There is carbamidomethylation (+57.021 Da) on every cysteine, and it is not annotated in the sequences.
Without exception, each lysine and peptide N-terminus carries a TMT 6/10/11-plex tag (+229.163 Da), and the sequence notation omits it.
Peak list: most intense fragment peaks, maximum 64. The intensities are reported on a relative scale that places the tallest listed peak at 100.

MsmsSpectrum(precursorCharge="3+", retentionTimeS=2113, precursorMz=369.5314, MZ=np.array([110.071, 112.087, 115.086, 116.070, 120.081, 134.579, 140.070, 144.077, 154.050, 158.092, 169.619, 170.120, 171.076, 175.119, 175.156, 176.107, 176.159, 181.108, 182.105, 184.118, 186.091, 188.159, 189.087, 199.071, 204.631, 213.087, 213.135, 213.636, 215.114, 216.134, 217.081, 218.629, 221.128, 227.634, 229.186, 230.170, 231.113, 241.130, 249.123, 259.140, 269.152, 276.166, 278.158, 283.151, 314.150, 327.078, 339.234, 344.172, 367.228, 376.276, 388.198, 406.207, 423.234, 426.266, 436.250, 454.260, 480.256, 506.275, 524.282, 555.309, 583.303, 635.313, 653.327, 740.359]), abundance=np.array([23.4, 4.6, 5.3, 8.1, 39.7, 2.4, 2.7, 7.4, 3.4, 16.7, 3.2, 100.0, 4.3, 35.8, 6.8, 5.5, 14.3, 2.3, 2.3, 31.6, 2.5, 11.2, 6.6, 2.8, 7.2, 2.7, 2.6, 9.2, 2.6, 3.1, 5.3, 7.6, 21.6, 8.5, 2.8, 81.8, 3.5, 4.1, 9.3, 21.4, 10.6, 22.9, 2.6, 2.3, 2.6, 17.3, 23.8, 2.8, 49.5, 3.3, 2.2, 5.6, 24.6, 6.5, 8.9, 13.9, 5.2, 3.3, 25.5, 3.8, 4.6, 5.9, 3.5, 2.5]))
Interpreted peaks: whole tag = 230.17, b1 = 367.23, Imm-F = 120.08, y1 = 175.12, b1++ = 184.12, y4 = 524.28, y3 = 423.23, a1 = 339.23, Imm-H = 110.07, y2 = 276.17, TF-CO internal = 221.13, y2-NH3 = 259.14, y1-NH3 = 158.09, b2 = 454.26, TF internal = 249.12, b2-H2O = 436.25, b2++ = 227.63, b2-H2O++ = 218.63, SE-CO internal = 189.09, a2 = 426.27, y5-H2O = 635.31, y3-NH3 = 406.21, SE internal = 217.08, b3 = 583.30, Imm-R-NH3 = 112.09, a3 = 555.31, TF-H2O internal = 231.11, y5 = 653.33, y4-H2O = 506.28, SE-H2O internal = 199.07, y6 = 740.36, b3-H2O++ = 283.15
Match: HSETFTR
Posterior probability: 0.99
Runners-up: nothing close
Monoisotopic mass: 1105.5719 Da
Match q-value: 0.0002
From protein: COP9 signalosome complex subunit 3 (COPS3, Q9UNS2)
Residues: 282-288
Observed mass: 1105.572 Da

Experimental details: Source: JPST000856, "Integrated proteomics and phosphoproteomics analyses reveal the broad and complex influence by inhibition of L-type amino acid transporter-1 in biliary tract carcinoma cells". The material is from Homo sapiens. The sample: strain: KKU-213; material: biliary tract cancer cells; extract: whole proteome. Digestion enzyme: trypsin. MS used: Q Exactive.